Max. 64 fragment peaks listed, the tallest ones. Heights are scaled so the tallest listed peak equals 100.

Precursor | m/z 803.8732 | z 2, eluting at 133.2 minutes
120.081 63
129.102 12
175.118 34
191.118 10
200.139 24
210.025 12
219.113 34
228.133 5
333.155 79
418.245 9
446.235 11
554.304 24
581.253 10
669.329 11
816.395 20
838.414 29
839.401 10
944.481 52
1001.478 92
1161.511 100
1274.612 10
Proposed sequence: FANLC[+57.0215]GQFDEHLR
Conf.: 99%
Modifications: carbamidomethylation on C5 | Monoisotopic mass: 1605.7358 Da | Mass error: -2.5 ppm | Share of listed intensity explained: 81% | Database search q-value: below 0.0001 | From protein: PhoH-like protein (ybeZ, Q88DN7) | Residues: 20-32 | Protein's organism: Pseudomonas putida | Precursor neutral mass: 1605.732 Da
Ion assignments:
120.081 63 imm. F
129.102 12 n/a
175.118 34 y1
191.118 10 a2
200.139 24 internal NL-CO
210.025 12 n/a
219.113 34 b2
228.133 5 internal NL
333.155 79 b3
418.245 9 a4
446.235 11 b4
554.304 24 y4
581.253 10 y9²⁺
669.329 11 y5
816.395 20 y6
838.414 29 n/a
839.401 10 n/a
944.481 52 n/a
1001.478 92 y8
1161.511 100 y9
1274.612 10 n/a

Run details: The sample was sourced from Pseudomonas putida KT2440. Sample conditions: strain: PaW85 (KT2440 isogenic); material: whole cells; genotype: rluA deletion; medium: M9 glucose + casamino acids; time: mid-log phase. The digestion used trypsin. Data acquired on LTQ Orbitrap XL.